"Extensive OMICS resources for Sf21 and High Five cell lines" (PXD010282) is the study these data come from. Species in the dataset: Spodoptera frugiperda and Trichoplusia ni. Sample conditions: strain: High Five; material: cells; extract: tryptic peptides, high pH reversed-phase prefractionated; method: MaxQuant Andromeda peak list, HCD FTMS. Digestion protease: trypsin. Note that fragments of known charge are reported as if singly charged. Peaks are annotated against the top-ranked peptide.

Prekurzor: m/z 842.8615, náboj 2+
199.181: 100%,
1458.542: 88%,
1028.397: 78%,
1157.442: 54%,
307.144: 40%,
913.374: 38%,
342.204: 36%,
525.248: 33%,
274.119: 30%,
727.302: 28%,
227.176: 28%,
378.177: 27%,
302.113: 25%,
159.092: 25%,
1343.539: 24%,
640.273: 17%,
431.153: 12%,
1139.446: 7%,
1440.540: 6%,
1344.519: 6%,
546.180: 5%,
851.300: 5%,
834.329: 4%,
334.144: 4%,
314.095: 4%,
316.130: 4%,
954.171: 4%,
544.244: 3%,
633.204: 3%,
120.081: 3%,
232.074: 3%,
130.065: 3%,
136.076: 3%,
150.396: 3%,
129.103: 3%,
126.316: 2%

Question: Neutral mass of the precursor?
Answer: (m/z − 1.00728) × 2 = 1683.708 Da.

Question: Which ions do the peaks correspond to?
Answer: 307.144 is y2 +C[Carbamidomethyl]K, 378.177 is y3 +A, 525.248 is y4 +F, 640.273 is y5 +D, 727.302 is y6 +S, 913.374 is y8 +AD, 1028.397 is y9 +D, 1157.442 is y10 +E, 1343.539 is y11 +W, 1458.542 is y12 +D, 227.176 is b2 +LI, 342.204 is b3 +D, 129.103 is y1-H2O, 1139.446 is y10-H2O, 1440.540 is y12-H2O, 199.181 is a2, 232.074 is internal AC[Carbamidomethyl], 274.119 is internal DW-CO, 302.113 is internal DW, 316.130 is internal WE, 431.153 is internal DWE, 544.244 is internal IDWE, 546.180 is internal DWED, 120.081 is imm F, 159.092 is imm W

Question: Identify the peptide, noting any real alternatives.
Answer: LIDWEDADSDFAC[Carbamidomethyl]K (near certain, 99%)

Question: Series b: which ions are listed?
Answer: b2 and b3.

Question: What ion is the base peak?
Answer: The ion a2 accounts for m/z 199.181: the first 2 residues (LI), charge 1+, minus CO.

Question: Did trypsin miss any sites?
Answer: The peptide contains none.